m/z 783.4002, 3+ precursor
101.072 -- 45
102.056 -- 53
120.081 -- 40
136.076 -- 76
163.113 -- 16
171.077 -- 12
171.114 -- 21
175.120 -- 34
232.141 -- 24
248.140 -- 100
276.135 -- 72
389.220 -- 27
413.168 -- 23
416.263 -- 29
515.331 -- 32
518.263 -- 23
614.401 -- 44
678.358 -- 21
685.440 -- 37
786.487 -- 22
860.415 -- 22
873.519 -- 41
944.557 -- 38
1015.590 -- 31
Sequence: (cam)-AFLEVNEEGSEAAASTAVVIAGR
Match probability: 65%
Neutral mass: 2347.179 Da
Peak identities: 101.072 = a1, 102.056 = imm. E, 120.081 = imm. F, 171.114 = AV internal, 175.120 = y1, 232.141 = y2, 248.140 = a2, 276.135 = b2, 389.220 = b3, 416.263 = y4, 515.331 = y5, 518.263 = b4, 614.401 = y6, 685.440 = y7, 786.487 = y8, 860.415 = b7, 873.519 = y9, 944.557 = y10, 1015.590 = y11

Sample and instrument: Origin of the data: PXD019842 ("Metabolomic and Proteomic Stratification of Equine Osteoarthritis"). Sample species: Equus caballus. Sample conditions: material: synovial fluid; extract: native (no depletion). The peptides come from proteins digested with trypsin. The instrument used was Q Exactive.